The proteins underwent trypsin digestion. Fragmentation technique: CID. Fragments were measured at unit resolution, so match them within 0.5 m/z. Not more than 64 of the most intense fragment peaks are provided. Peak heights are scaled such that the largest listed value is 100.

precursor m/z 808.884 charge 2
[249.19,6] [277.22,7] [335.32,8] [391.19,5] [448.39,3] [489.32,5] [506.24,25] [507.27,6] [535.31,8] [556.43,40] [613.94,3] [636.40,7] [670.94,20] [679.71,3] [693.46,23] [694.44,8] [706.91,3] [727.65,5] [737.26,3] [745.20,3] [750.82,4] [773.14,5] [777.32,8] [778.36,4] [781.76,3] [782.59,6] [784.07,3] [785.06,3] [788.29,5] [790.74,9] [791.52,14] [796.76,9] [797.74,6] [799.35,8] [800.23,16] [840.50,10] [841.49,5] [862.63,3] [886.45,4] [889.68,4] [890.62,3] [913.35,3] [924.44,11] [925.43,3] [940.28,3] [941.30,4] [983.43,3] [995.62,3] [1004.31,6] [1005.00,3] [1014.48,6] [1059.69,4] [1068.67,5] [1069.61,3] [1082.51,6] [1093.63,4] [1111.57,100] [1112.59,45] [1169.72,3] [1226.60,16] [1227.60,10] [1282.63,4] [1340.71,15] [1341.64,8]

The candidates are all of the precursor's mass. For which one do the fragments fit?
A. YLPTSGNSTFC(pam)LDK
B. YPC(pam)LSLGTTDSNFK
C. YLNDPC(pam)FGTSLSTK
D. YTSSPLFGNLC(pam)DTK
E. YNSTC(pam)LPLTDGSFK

Choice C (YLNDPC(pam)FGTSLSTK). Match counts for b and y ions: 6 for A, 3 for B, 22 for C, 2 for D and 2 for E.

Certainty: highly likely, 90%
Fragment matches: y3 = 335.32 | y4 = 448.39 | y5 = 535.31 | y6 = 636.40 | y7 = 693.46 | y8 = 840.50 | y9 = 1014.48 | y10 = 1111.57 | y10++ = 556.43 | y11 = 1226.60 | y11++ = 613.94 | y12 = 1340.71 | y12++ = 670.94 | b2 = 277.22 | b3 = 391.19 | b4 = 506.24 | b6 = 777.32 | b7 = 924.44 | b9 = 1082.51 | b11 = 1282.63 | y10-H2O = 1093.63 | b4-NH3 = 489.32 | a2 = 249.19 | precursor-H2O++ = 800.23 | b4 M+1 = 507.27 | y7 M+1 = 694.44 | b6 M+1 = 778.36 | y8 M+1 = 841.49 | b7 M+1 = 925.43 | y10 M+1 = 1112.59 | y11 M+1 = 1227.60